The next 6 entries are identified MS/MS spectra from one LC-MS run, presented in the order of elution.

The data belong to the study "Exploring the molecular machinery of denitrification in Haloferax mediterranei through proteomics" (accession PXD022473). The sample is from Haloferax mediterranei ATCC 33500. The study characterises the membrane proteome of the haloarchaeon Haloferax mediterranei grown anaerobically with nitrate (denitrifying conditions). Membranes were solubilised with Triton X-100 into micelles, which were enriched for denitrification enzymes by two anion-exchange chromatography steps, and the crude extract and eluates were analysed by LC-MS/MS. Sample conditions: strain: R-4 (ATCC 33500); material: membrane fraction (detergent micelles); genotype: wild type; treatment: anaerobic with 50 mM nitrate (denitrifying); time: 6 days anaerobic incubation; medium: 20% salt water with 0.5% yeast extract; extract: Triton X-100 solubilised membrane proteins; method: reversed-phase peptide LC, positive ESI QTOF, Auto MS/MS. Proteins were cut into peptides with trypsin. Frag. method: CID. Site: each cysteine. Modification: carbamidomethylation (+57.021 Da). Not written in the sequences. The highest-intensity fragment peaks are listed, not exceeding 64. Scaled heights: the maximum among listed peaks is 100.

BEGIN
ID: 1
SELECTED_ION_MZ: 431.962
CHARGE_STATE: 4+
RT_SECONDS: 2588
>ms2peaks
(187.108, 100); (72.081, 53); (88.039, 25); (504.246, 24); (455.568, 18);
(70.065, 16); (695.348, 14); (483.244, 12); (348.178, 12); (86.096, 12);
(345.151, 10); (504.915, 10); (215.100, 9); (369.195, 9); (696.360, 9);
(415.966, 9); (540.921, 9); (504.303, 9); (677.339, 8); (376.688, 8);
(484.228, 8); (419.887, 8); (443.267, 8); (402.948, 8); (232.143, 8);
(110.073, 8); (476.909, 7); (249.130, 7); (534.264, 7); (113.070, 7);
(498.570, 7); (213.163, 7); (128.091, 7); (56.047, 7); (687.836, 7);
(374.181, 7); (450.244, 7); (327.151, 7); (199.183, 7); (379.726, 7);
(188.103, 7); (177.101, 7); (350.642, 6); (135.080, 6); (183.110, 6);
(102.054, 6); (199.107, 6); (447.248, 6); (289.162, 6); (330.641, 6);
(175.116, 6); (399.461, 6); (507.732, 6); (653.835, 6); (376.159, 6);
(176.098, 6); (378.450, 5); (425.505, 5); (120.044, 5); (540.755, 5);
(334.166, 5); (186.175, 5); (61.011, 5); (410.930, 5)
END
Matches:
  DVM[Oxidation]GFEHVVPTHQGR: 0.99
Annotated peaks: {"175.116": "y1", "232.143": "y2", "249.130": "y4^2", "695.348": "y6", "348.178": "y6^2", "447.248": "y8^2", "653.835": "y11^2", "504.246": "y13^3", "215.100": "b2", "498.570": "b13^3", "677.339": "y6-18", "88.039": "a1", "187.108": "a2", "199.107": "internal PT", "70.065": "imm. P", "72.081": "imm. V", "102.054": "imm. E", "110.073": "imm. H"}

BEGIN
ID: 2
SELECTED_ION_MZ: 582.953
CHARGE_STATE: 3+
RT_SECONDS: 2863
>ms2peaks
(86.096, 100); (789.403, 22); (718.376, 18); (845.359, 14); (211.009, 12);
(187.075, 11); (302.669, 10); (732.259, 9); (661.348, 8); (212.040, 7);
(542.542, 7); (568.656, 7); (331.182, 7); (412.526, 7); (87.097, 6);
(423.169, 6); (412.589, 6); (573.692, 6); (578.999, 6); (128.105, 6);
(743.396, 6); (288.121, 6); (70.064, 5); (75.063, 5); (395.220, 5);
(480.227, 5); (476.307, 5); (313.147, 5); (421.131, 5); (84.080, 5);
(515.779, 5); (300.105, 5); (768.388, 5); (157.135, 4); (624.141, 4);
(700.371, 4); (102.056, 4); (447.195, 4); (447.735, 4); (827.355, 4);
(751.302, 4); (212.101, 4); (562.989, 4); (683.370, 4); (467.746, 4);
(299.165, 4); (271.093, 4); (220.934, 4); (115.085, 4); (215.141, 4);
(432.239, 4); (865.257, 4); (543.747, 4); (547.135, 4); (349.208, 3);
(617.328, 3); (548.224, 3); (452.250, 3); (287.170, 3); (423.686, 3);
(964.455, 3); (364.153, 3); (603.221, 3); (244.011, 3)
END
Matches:
  ADGETEELLAGGPGTTTK: 0.99
Annotated peaks: {"349.208": "y3", "302.669": "y6^2", "661.348": "y7", "331.182": "y7^2", "718.376": "y8", "789.403": "y9", "187.075": "b2", "603.221": "b6", "732.259": "b7", "845.359": "b8", "432.239": "y4-18", "700.371": "y8-18", "827.355": "b8-18", "212.101": "internal GGP", "288.121": "internal GET", "70.064": "imm. P", "84.080": "imm. K-17", "86.096": "imm. L/I", "102.056": "imm. E"}

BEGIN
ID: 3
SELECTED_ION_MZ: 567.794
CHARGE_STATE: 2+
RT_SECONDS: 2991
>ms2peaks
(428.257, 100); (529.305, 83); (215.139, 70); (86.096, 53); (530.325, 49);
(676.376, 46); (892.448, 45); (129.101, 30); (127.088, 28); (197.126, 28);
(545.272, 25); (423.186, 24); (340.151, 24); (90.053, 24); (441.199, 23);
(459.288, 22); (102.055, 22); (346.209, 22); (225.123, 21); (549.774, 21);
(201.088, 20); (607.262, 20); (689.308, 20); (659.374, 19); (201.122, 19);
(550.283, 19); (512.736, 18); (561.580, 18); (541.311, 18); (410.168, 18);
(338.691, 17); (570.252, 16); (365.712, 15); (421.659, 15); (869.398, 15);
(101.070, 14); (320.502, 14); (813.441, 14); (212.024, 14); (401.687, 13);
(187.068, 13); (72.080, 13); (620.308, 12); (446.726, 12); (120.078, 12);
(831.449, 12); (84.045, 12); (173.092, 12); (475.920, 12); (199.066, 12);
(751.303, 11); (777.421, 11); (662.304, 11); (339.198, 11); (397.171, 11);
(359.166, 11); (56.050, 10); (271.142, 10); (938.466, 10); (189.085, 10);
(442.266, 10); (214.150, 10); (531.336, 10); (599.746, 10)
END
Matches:
  ELDTFTGPVR: 0.99
Annotated peaks: {"428.257": "y4", "529.305": "y5", "676.376": "y6", "338.691": "y6^2", "777.421": "y7", "892.448": "y8", "446.726": "y8^2", "225.123": "b2-18", "340.151": "b3-18", "441.199": "b4-18", "689.308": "b6-18", "102.055": "a1", "215.139": "a2", "197.126": "internal PV", "72.080": "imm. V", "84.045": "imm. E-18", "86.096": "imm. L/I", "120.078": "imm. F"}

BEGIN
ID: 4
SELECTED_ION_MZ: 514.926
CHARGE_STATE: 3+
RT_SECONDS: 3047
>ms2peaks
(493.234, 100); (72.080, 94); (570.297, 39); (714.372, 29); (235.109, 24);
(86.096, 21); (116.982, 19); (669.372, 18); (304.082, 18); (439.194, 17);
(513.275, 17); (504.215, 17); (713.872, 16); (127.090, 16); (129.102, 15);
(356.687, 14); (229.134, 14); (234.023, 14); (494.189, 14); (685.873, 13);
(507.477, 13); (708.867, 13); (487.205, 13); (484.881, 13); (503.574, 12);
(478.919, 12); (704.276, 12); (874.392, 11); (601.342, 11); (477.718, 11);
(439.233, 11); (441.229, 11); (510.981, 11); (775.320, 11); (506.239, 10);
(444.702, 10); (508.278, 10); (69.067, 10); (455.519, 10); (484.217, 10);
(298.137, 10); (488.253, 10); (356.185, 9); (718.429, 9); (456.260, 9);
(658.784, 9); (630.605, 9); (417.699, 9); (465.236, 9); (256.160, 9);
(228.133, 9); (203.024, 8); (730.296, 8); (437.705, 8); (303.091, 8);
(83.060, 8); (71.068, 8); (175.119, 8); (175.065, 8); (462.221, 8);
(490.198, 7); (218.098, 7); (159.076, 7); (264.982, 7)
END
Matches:
  FDPTDGAAVVGGPPSR: 0.90
Annotated peaks: {"175.119": "y1", "456.260": "y4", "513.275": "y5", "570.297": "y6", "669.372": "y7", "704.276": "b7", "775.320": "b8", "874.392": "b9", "439.233": "y4-17", "235.109": "a2", "72.080": "imm. V"}

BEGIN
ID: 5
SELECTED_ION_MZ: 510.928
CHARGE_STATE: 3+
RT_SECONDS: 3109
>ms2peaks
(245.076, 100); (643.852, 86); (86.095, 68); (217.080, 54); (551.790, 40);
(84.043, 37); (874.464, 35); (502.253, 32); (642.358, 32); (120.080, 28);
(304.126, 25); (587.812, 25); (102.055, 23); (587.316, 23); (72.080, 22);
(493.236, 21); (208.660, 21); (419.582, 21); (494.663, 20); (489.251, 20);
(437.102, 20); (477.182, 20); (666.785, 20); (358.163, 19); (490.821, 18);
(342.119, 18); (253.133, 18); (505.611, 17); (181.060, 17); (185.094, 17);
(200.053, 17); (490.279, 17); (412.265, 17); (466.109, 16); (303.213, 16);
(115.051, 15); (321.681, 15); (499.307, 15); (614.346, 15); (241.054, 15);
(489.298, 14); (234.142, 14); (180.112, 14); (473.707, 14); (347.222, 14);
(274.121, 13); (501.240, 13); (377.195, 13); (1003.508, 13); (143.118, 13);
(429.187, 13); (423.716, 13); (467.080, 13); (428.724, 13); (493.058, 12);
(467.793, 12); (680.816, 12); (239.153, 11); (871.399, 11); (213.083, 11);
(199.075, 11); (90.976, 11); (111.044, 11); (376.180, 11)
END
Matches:
  DELAVEELEAERK: 0.99
Annotated peaks: {"303.213": "y2", "874.464": "y7", "1003.508": "y8", "502.253": "y8^2", "551.790": "y9^2", "587.316": "y10^2", "643.852": "y11^2", "245.076": "b2", "358.163": "b3", "428.724": "y7-18^2", "217.080": "a2", "72.080": "imm. V", "84.043": "imm. E-18", "86.095": "imm. L/I", "102.055": "imm. E"}

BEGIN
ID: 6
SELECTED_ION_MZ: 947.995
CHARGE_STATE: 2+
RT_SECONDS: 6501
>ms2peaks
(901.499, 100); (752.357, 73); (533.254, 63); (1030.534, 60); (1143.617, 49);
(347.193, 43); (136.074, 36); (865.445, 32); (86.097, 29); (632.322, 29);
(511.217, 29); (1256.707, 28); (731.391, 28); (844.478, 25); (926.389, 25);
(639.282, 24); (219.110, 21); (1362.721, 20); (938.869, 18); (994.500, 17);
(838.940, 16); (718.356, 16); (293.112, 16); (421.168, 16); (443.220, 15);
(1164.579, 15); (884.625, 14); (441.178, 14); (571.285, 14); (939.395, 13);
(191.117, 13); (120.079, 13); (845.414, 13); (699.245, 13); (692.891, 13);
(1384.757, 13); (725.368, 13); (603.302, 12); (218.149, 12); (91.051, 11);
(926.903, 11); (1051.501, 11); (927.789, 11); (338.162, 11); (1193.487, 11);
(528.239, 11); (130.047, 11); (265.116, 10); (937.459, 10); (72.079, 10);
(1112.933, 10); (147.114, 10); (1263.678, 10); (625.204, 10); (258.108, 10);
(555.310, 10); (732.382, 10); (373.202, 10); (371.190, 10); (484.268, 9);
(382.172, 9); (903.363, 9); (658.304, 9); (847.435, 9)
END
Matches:
  AFYEQLLEGLVVGEEAK: 0.99
Annotated peaks: {"147.114": "y1", "218.149": "y2", "347.193": "y3", "533.254": "y5", "632.322": "y6", "731.391": "y7", "844.478": "y8", "901.499": "y9", "1030.534": "y10", "1143.617": "y11", "1256.707": "y12", "1384.757": "y13", "692.891": "y13^2", "838.940": "y15^2", "219.110": "b2", "382.172": "b3", "511.217": "b4", "639.282": "b5", "752.357": "b6", "865.445": "b7", "994.500": "b8", "1051.501": "b9", "1164.579": "b10", "1263.678": "b11", "1362.721": "b12", "847.435": "b7-18", "191.117": "a2", "258.108": "internal EQ", "265.116": "internal YE-28", "293.112": "internal YE", "371.190": "internal EQL", "421.168": "internal YEQ", "72.079": "imm. V", "86.097": "imm. L/I", "120.079": "imm. F", "136.074": "imm. Y"}